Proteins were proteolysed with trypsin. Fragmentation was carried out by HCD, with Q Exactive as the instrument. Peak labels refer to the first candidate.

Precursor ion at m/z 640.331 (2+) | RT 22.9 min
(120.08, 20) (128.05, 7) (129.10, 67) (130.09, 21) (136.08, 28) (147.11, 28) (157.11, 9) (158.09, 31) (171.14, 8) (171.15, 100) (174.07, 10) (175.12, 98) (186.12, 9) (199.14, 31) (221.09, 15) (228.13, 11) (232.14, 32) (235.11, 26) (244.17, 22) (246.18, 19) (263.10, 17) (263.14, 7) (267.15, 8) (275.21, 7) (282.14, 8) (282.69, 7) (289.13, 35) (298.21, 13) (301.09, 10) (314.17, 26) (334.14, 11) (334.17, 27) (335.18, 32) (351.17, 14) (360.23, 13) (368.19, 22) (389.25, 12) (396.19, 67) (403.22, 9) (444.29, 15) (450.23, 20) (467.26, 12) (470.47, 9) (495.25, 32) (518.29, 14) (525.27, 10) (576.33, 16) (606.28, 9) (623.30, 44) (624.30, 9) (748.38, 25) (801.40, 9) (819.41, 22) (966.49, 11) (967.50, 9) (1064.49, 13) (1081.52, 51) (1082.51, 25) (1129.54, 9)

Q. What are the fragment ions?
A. 171.15 -> a2, 129.10 -> y1-H2O, 1081.52 -> y9, 199.14 -> b2, 147.11 -> y1, 314.17 -> b3, 748.38 -> y6, 819.41 -> y7, 130.09 -> y1-NH3, 120.08 -> Imm-F, 518.29 -> y4, 1064.49 -> y9-NH3, 389.25 -> y3, 966.49 -> y8, 334.14 -> int. DFA, 275.21 -> y2

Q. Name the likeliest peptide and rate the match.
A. VVDFATEENKK
How sure: 99%

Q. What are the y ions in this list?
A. y1, y2, y3, y4, y6, y7, y8 and y9.

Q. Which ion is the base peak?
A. The ion a2 accounts for m/z 171.15: the first 2 residues (VV), charge 1+, minus CO.

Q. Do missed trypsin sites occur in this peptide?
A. Uncut after K10; total 1.

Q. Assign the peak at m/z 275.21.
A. The signal at m/z 275.21 is annotated y2: the last 2 residues (KK), charge 1+.